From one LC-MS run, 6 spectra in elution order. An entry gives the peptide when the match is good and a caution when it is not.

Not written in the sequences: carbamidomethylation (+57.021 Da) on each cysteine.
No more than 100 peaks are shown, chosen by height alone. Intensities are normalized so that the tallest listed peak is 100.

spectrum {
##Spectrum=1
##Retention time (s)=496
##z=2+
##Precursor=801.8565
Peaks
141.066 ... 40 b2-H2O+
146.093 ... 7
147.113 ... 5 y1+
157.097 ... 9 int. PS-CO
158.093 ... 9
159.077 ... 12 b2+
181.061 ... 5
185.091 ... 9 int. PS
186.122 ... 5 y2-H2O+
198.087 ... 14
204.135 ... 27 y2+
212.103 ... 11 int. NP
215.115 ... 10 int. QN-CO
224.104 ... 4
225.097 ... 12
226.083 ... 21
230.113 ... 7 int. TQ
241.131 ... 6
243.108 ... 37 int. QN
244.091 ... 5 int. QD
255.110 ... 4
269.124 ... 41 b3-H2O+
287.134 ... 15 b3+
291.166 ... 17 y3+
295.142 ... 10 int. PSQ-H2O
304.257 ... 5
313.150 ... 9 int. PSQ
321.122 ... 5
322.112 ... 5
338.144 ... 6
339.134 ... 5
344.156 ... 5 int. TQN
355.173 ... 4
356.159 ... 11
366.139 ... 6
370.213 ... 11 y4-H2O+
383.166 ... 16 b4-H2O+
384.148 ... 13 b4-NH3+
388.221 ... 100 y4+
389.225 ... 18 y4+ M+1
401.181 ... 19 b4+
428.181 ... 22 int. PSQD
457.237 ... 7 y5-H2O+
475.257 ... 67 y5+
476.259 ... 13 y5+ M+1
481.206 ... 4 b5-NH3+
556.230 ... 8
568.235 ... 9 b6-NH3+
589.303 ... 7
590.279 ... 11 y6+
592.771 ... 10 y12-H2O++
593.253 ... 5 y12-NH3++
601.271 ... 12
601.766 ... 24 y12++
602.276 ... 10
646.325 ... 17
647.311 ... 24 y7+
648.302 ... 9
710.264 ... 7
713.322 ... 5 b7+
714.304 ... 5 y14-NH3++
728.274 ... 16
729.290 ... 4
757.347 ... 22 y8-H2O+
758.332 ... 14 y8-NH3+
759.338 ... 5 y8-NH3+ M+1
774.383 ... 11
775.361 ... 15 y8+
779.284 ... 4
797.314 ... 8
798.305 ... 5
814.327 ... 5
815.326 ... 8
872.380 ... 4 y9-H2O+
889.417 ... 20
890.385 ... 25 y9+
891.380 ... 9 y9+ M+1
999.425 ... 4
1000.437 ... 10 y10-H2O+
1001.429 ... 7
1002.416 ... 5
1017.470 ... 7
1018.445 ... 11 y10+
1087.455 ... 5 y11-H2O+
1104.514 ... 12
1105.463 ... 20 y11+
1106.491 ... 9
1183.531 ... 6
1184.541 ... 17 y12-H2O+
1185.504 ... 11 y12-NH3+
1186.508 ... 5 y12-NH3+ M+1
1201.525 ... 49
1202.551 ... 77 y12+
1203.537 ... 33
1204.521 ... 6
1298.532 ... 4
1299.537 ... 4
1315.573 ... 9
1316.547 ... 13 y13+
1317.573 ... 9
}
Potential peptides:
1. GTQNPSQDQGN(+0.98)SPSGK	near certain

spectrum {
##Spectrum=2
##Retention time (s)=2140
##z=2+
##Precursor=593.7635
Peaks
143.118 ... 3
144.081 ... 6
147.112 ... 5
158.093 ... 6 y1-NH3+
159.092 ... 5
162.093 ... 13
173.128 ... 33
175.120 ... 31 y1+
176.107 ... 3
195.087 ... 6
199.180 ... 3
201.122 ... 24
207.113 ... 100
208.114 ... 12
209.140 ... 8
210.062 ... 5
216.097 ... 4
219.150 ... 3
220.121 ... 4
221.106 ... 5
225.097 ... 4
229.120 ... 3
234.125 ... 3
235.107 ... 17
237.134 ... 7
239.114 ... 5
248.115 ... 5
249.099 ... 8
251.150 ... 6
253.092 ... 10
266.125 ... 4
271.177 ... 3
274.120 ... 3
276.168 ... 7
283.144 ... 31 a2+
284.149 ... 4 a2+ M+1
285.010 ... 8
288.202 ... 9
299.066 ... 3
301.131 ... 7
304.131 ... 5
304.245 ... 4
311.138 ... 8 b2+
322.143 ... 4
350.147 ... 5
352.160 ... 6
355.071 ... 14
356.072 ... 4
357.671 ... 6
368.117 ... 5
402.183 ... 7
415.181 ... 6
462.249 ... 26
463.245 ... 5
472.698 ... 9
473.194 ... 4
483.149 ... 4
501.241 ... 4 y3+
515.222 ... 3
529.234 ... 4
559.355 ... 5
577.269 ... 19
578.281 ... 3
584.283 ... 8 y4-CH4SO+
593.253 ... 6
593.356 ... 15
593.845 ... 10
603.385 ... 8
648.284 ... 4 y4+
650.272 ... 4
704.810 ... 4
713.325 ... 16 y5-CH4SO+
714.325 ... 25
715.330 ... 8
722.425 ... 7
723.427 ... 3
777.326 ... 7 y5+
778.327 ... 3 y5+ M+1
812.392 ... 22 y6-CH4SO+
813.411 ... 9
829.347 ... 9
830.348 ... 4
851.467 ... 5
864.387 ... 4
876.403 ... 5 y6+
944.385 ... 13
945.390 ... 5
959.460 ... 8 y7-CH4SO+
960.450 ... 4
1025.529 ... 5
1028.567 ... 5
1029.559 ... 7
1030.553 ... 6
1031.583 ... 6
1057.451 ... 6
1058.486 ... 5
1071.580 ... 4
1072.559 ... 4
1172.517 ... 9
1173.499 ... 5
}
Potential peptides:
1. YFVEM(+15.99)YYR	likely

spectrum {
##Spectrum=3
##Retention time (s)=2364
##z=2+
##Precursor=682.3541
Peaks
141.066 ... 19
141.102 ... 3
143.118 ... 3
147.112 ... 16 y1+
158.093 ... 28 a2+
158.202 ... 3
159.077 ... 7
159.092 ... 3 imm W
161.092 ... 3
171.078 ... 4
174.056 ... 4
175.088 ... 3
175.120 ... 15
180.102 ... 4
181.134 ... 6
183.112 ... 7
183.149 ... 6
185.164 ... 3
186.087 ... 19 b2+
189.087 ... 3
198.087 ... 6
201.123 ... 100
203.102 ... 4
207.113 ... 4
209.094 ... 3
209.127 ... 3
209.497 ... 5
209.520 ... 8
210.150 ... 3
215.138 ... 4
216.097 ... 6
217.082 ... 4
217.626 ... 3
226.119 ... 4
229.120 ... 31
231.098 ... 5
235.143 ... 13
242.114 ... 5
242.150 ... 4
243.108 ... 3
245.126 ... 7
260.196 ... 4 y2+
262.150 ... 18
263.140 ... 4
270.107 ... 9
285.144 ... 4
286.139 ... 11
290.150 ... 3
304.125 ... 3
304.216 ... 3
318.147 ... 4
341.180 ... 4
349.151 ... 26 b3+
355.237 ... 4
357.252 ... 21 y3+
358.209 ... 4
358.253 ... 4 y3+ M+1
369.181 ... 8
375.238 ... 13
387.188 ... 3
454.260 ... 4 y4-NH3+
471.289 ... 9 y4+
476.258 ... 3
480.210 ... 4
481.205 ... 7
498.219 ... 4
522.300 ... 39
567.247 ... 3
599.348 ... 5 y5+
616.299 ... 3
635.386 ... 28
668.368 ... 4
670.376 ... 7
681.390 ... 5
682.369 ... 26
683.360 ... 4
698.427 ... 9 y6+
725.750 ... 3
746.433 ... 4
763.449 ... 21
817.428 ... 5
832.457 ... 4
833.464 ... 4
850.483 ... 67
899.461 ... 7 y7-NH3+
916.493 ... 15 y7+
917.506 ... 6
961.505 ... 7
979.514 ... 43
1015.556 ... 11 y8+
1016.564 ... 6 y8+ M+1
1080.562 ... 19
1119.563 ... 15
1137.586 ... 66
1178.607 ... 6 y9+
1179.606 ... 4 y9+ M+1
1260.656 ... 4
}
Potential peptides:
1. NAYVW(+31.99)VQNPLK	very likely

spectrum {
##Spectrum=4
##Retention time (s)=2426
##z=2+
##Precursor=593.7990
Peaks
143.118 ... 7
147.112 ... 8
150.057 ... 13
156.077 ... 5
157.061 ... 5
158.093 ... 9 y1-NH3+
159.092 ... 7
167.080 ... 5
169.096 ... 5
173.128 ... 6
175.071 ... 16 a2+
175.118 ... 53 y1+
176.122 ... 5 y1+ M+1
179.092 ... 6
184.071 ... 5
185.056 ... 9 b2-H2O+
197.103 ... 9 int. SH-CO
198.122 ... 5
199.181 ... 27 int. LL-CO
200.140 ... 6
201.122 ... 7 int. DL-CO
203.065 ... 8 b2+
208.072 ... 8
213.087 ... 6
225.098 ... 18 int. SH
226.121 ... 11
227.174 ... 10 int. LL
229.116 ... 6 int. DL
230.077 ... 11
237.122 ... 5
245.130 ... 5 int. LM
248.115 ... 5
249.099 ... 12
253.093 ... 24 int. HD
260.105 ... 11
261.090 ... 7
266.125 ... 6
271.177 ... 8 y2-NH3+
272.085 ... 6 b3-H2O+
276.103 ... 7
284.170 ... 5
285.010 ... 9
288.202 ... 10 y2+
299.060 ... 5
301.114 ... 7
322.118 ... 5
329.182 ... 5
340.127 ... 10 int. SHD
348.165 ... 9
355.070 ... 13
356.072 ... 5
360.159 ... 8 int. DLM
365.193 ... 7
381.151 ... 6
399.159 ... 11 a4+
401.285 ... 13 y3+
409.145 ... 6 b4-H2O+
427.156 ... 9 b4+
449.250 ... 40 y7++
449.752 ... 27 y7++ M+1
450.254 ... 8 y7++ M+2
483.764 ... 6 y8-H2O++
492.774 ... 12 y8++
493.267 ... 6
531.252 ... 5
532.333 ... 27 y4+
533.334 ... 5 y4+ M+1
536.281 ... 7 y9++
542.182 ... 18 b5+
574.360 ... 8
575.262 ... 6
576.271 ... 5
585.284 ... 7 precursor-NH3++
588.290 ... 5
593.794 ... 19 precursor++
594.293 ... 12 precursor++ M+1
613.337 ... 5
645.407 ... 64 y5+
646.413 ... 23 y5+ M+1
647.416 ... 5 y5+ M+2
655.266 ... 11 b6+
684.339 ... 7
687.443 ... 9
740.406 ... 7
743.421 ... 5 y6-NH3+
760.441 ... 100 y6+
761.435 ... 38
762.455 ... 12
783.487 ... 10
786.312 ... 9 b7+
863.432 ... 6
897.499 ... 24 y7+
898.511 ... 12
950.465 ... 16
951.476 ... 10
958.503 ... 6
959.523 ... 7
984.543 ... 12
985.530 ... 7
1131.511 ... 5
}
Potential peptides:
1. DSSHDLMLLR	near certain

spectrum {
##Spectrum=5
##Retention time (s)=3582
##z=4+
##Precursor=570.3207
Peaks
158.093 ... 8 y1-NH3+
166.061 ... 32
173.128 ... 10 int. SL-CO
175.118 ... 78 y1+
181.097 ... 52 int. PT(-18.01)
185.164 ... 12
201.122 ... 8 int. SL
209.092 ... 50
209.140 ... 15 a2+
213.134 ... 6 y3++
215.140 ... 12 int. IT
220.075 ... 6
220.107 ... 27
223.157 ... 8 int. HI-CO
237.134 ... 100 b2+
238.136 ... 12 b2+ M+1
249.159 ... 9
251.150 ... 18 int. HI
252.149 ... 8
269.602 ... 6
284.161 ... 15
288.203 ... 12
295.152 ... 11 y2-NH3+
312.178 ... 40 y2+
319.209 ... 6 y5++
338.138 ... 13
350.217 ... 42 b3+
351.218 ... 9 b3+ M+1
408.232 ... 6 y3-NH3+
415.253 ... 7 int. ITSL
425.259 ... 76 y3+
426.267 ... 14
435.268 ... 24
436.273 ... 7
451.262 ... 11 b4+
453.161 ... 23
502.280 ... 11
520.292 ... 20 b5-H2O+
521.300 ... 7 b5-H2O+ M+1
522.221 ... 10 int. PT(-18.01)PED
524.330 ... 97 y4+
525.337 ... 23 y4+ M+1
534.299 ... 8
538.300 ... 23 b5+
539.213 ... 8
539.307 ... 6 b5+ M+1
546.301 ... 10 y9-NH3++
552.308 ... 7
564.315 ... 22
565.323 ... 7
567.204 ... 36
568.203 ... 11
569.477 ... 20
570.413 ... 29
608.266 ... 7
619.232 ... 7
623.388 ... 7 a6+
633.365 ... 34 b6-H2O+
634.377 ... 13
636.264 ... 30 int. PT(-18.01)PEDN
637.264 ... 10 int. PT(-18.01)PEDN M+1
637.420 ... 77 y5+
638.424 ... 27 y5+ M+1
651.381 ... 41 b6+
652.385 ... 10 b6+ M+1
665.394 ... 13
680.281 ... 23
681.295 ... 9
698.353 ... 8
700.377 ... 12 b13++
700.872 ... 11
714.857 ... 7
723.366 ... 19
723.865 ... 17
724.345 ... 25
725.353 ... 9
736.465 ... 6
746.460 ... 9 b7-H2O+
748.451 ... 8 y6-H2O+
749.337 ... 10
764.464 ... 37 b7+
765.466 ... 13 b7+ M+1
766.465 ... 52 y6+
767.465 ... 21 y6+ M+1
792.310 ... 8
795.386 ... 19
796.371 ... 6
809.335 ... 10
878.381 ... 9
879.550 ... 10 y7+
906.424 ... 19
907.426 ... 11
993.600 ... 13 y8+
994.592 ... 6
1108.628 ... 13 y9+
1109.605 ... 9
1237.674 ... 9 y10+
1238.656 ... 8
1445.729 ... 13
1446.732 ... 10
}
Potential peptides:
1. VHITSLLPT(-18.01)PEDNLEIVLHR	toss-up
2. VHITSLLPTPE(-18.01)DNLEIVLHR	long shot
3. VHITSLLPTPED(-18.01)NLEIVLHR	long shot
The doubt is over which residue is modified.

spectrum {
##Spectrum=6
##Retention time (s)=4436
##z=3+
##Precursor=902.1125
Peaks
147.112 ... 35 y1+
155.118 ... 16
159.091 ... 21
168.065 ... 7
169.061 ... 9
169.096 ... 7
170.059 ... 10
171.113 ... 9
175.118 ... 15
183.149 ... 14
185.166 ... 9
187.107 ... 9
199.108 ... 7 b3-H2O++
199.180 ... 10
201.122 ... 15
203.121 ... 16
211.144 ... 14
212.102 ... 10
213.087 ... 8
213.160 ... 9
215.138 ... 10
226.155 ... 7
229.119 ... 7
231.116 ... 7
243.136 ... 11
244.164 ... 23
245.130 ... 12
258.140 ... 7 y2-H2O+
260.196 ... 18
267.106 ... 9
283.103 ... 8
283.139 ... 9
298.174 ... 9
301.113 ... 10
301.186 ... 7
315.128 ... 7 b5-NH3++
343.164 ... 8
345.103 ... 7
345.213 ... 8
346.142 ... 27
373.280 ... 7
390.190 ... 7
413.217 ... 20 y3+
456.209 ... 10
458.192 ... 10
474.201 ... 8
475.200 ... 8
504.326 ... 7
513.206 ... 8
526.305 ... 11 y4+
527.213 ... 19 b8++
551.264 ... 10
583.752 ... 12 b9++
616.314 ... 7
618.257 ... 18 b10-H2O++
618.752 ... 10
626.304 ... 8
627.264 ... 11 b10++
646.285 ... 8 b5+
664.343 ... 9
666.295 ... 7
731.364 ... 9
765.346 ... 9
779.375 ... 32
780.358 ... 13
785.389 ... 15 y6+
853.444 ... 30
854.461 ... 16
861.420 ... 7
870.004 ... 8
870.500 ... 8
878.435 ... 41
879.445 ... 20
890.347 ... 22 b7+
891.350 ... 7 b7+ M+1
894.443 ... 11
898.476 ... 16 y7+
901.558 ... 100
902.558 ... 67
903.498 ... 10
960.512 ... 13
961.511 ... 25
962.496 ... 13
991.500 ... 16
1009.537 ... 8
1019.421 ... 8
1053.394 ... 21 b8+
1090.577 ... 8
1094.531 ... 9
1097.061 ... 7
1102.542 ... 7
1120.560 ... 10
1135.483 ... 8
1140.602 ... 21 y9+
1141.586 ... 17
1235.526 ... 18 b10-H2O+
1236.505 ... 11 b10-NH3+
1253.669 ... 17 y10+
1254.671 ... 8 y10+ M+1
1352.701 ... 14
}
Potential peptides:
1. R(+14.02)M(+15.99)PCAEDYLSVVLNQLCVLHEK	likely
2. RM(+15.99)PCAE(+14.02)DYLSVVLNQLCVLHEK	long shot
3. RM(+15.99)PCAED(+14.02)YLSVVLNQLCVLHEK	long shot
The doubt is over which residue is modified.

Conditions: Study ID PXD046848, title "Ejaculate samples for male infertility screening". The sample originates from Homo sapiens. The study compares the proteome of whole ejaculate with the proteomes of seminal plasma and spermatozoa separated from the same ejaculate. The aim is to judge whether ejaculate can serve as a simple specimen for protein markers of male fertility. Semen came from three healthy normozoospermic fertile donors; each fraction was measured by label-free shotgun proteomics with technical replicate injections. Recorded for this sample: material: seminal plasma; clinical group: healthy normozoospermic fertile. Protein cleavage by trypsin. Analysis was carried out on Q Exactive HF.